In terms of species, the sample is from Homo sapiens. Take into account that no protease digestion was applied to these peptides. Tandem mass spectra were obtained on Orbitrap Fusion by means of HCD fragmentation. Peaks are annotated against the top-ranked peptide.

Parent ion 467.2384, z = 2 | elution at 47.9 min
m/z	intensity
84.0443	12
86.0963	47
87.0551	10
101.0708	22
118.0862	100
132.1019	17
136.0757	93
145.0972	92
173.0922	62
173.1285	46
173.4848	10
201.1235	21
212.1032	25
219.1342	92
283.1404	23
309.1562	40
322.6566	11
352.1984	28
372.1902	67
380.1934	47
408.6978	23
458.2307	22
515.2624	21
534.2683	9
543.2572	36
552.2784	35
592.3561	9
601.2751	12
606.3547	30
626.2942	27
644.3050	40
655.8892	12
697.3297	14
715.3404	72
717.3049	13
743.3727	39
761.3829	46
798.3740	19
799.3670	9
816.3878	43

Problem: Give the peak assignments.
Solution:
118.0862 y1 +V
219.1342 y2 +T
761.3829 y7
173.0922 b2 +TA
552.2784 b6
715.3404 b7 +Y
816.3878 b8 +T
201.1235 y2-18
743.3727 y7-18
534.2683 b6-18
697.3297 b7-18
798.3740 b8-18
799.3670 b8-17
145.0972 a2
458.2307 precursor-18^2+
212.1032 PN internal
283.1404 PNA internal
309.1562 PPN internal
380.1934 APPN internal
543.2572 PPNAY internal
644.3050 PPNAYT internal
87.0551 imm(N)
136.0757 imm(Y)

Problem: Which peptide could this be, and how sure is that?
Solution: TAPPNAYTV (almost certain)

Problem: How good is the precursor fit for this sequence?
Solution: The expected m/z is 467.2374, making the error +2.0 ppm.

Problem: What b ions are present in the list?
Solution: b2, b6, b7 and b8.

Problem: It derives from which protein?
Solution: Dolichyl-diphosphooligosaccharide--protein glycosyltransferase 48 kDa subunit (DDOST, P39656), residues 319 to 327.